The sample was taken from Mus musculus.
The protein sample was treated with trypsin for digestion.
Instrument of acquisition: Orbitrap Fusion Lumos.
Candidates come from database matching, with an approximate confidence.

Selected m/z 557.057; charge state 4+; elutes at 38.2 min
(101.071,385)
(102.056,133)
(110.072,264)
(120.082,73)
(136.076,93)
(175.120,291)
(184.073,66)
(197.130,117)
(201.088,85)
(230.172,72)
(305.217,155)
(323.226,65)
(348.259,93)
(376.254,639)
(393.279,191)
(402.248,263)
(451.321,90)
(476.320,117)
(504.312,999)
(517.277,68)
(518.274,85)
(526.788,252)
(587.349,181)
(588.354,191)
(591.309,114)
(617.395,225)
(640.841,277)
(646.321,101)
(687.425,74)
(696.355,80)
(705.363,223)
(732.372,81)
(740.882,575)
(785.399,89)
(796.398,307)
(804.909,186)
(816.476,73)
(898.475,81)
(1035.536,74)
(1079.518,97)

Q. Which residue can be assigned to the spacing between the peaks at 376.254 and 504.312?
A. A gap of 128.058 fits glutamine (Q), residue mass 128.059.

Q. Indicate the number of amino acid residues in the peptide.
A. 16 residues in total.

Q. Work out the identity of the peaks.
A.
* 504.31 = b2
* 376.25 = b1
* 740.88 = y12++
* 101.07 = immonium Q
* 796.40 = y13-NH3++
* 175.12 = y1
* 640.84 = y10++
* 110.07 = immonium H
* 402.25 = y3
* 526.79 = y8++
* 617.40 = b3
* 705.36 = y11++
* 804.91 = y13++
* 305.22 = cleaved tag
* 102.06 = immonium E
* 476.32 = a2
* 591.31 = y9++
* 646.32 = y5
* 348.26 = a1
* 785.40 = y6-NH3
* 518.27 = y8-NH3++
* 201.09 = internal AE
* 898.48 = y7-NH3
* 732.37 = y12-NH3++
* 696.36 = y11-H2O++
* 1035.54 = y8-NH3
* 517.28 = y4

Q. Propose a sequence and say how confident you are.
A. (+304.21)-AQLQAEVEHLREDNLR
Estimated confidence: 0.99

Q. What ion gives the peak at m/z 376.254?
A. m/z 376.254 corresponds to b1, i.e. the first residue (A), charge 1+.

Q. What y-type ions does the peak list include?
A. y1, y3, y4, y5, y8, y9, y10, y11, y12 and y13.

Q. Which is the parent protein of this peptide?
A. Signal-induced proliferation-associated 1-like protein 1 (Sipa1l1, Q8C0T5), residues 1741 to 1756.